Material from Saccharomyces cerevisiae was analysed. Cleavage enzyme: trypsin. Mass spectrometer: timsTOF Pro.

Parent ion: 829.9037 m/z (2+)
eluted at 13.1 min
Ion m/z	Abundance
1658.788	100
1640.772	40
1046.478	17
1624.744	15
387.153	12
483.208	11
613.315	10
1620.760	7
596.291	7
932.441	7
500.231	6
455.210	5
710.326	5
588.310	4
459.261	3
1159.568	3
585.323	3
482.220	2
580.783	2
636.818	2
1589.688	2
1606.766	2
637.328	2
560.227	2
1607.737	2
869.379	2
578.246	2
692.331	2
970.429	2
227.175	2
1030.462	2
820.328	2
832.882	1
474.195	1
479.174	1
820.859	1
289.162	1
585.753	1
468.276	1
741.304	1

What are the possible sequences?
QEELLNTNEEGINR (99%)

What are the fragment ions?
y2+ at 289.16 | y4+ at 459.26 | y5+ at 588.31 | y8+ at 932.44 | y9+ at 1046.48 | y10+ at 1159.57 | y11++ at 636.82 | b3+ at 387.15 | b4+ at 500.23 | b5+ at 613.32 | b4-H2O+ at 482.22 | b4-NH3+ at 483.21 | b5-NH3+ at 596.29 | b6-NH3+ at 710.33 | a5+ at 585.32 | precursor+ at 1658.79

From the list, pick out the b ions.
b3, b4 and b5.

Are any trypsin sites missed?
Count: 0.